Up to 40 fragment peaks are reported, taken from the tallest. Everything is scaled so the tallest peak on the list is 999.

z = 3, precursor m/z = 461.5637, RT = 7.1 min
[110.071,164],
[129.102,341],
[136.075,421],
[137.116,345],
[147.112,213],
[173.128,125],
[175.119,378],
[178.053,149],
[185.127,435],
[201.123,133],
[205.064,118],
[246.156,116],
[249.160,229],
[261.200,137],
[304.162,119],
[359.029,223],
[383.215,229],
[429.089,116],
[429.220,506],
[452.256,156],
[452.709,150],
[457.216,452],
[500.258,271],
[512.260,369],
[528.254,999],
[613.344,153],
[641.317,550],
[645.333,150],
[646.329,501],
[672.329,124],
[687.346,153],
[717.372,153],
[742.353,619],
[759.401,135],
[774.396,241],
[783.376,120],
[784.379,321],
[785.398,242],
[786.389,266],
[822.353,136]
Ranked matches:
1. [+57.0215]-RDQALTEEHAR | 60%
2. RD[+57.0215]QALTEEHAR | 10%
3. another sequence or form | 30%
The peaks do not settle the modification site.
Assigned peaks, assuming the first:
110.07 immonium H
175.12 y1
246.16 y2
383.22 y3
429.22 a3
457.22 b3
500.26 a4
512.26 y4
528.25 b4
742.35 y6

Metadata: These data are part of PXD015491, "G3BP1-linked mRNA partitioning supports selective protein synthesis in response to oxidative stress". Sampled organism(s): Homo sapiens. Sample conditions: strain: PC-3; material: cells; extract: streptavidin pull-down of APEX-biotinylated proteins; silac mix: light empty-vector APEX control and heavy APEX-G3BP1. The sample was digested using trypsin. Fragmentation was carried out by HCD, with Orbitrap Fusion Lumos as the instrument.